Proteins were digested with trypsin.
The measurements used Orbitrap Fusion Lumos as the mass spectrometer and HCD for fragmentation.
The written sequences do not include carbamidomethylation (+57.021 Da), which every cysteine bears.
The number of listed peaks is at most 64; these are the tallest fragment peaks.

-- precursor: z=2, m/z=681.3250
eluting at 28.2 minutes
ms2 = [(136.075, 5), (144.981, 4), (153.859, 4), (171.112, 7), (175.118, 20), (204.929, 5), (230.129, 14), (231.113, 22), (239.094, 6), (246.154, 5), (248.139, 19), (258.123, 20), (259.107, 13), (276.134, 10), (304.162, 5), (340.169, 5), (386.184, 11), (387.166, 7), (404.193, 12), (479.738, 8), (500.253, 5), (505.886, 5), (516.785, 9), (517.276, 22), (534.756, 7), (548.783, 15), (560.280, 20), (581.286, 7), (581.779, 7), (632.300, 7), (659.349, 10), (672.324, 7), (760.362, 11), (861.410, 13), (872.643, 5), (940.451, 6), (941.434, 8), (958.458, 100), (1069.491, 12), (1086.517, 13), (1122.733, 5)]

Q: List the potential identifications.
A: QFQPTQDNVER
Confidence: near certain

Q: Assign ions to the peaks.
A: 958.458 = y8+, 517.276 = y4+, 258.123 = b2-H2O+, 175.118 = y1+, 248.139 = a2+, 1086.517 = y9+, 861.410 = y7+, 259.107 = b2-NH3+, 1069.491 = y9-NH3+, 404.193 = b3+, 760.362 = y6+, 386.184 = b3-H2O+, 276.134 = b2+, 941.434 = y8-NH3+, 479.738 = y8++, 534.756 = y9-H2O++, 387.166 = b3-NH3+, 632.300 = y5+, 672.324 = p-H2O++, 940.451 = y8-H2O+, 304.162 = y2+

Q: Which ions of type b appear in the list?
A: b2 and b3.

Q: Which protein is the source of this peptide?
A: RAS protein activator like-3 (RASAL3, Q86YV0), residues 291 to 301.

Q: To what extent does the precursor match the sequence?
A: The theoretical value, m/z 681.3258, yields a relative error of -1.2 ppm.